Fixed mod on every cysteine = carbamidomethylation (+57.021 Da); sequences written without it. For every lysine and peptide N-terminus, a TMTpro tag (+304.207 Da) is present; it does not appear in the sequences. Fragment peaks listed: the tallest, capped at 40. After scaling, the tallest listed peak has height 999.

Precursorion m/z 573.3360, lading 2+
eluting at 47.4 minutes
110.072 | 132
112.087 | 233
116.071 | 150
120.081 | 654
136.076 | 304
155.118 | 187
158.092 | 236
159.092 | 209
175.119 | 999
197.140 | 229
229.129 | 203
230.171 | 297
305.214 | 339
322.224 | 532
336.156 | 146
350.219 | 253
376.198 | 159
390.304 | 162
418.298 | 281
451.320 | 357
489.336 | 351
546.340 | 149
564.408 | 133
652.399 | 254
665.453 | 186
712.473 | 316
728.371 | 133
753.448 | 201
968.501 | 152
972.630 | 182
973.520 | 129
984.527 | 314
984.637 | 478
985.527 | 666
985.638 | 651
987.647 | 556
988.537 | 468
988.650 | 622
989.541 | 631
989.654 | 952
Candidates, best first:
1. IAYTFAR (prob. 99%)
Mods: only the fixed ones; Monoisotopic mass: 1144.6565 Da; Error: +0.8 ppm; Bond coverage: 5 of 6; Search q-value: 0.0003; Order not shown by the fragments: F5-A6
Assignments:
110.072 | 132 <?>
112.087 | 233 <Imm-R-NH3>
116.071 | 150 <?>
120.081 | 654 <Imm-F>
136.076 | 304 <Imm-Y>
155.118 | 187 <?>
158.092 | 236 <y1-NH3+>
159.092 | 209 <?>
175.119 | 999 <y1+>
197.140 | 229 <?>
229.129 | 203 <y2-NH3+>
230.171 | 297 <?>
305.214 | 339 <intact tag>
322.224 | 532 <?>
336.156 | 146 <int. AYT>
350.219 | 253 <?>
376.198 | 159 <y3-NH3+>
390.304 | 162 <a1+>
418.298 | 281 <b1+>
451.320 | 357 <?>
489.336 | 351 <b2+>
546.340 | 149 <?>
564.408 | 133 <?>
652.399 | 254 <b3+>
665.453 | 186 <?>
712.473 | 316 <?>
728.371 | 133 <y6+>
753.448 | 201 <b4+>
968.501 | 152 <?>
972.630 | 182 <?>
973.520 | 129 <?>
984.527 | 314 <?>
984.637 | 478 <?>
985.527 | 666 <?>
985.638 | 651 <?>
987.647 | 556 <?>
988.537 | 468 <?>
988.650 | 622 <?>
989.541 | 631 <?>
989.654 | 952 <?>

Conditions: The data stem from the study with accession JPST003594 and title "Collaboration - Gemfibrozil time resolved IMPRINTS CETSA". Sample origin: Homo sapiens. PC3 cells treated with gemfibrozil or DMSO, heat-challenged at several temperatures, soluble proteins digested, TMT16 labelled and pooled per temperature, fractionated offline, analysed on a Q Exactive. Recorded for this sample: strain: PC3; fraction: 18. Proteolysis was carried out with trypsin. Instrument and fragmentation method: Q Exactive, HCD.